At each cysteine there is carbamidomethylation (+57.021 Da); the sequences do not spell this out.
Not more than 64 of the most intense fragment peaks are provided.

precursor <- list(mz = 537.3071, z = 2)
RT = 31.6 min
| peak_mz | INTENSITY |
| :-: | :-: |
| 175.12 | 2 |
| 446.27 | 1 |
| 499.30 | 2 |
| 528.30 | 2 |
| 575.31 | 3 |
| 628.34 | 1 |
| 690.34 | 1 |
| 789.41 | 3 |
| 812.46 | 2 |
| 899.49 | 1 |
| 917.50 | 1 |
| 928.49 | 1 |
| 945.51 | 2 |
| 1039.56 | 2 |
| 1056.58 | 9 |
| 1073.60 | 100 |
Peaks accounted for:
y1 +R: 175.12
y4 +LAS: 446.27
y5 +E: 575.31
y6 +D: 690.34
y7 +V: 789.41
y8 +R: 945.51
b4: 499.30
b5 +E: 628.34
b7 +LA: 812.46
b8 +S: 899.49
y8-NH3: 928.49
parent-H2O^2: 528.30
parent: 1073.60
Leading candidate: KRVDELASR (prob. 0.99)
Mods: none; Theoretical neutral mass: 1072.5989 Da; Cleavages seen: 7 of 8; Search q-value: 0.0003; Measured neutral mass: 1072.600 Da; Residues the ladder does not order: L6-A7

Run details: The protease here was trypsin. Tandem mass spectra were obtained on Orbitrap Exploris 480.